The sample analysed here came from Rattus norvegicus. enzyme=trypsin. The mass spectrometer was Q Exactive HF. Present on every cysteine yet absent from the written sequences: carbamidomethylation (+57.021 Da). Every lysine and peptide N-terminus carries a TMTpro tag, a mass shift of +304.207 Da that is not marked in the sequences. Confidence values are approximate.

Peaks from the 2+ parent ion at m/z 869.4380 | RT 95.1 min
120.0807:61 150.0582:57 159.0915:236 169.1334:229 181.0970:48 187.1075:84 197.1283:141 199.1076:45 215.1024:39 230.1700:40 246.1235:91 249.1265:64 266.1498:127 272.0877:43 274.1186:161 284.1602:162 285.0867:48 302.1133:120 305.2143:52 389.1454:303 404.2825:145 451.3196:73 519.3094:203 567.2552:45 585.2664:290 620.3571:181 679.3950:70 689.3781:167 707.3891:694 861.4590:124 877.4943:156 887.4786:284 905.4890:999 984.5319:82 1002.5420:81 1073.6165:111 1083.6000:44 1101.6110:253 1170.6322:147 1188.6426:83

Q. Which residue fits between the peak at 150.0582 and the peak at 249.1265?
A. The difference is 99.0683, which corresponds to valine (V), residue mass 99.0684.

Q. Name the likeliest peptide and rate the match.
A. VDTSPTPVSWDVM (prob. 99%)

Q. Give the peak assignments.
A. b6 905.4890, b4 707.3891, int SWD 389.1454, int PVSWD 585.2664, b6-H2O 887.4786, b8 1101.6110, imm. W 159.0915, int PV-CO 169.1334, b2 519.3094, b3 620.3571, b4-H2O 689.3781, int PVS 284.1602, int SW 274.1186, a6 877.4943, b9-H2O 1170.6322, b1 404.2825, int PV 197.1283, int PVS-H2O 266.1498, int WD 302.1133, a8 1073.6165, int SW-CO 246.1235, int VS 187.1075, b9 1188.6426, b7-H2O 984.5319, b7 1002.5420, a4 679.3950, y2 249.1265, y1 150.0582, cleaved tag 305.2143, int PT-H2O 181.0970, int PT 199.1076, b8-H2O 1083.6000, int DV 215.1024

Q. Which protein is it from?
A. NADH dehydrogenase [ubiquinone] 1 beta subcomplex subunit 8, mitochondrial (Ndufb8, B2RYS8), residues 117 to 129 (shared; other genes: 1).

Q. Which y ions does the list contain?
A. y1 and y2.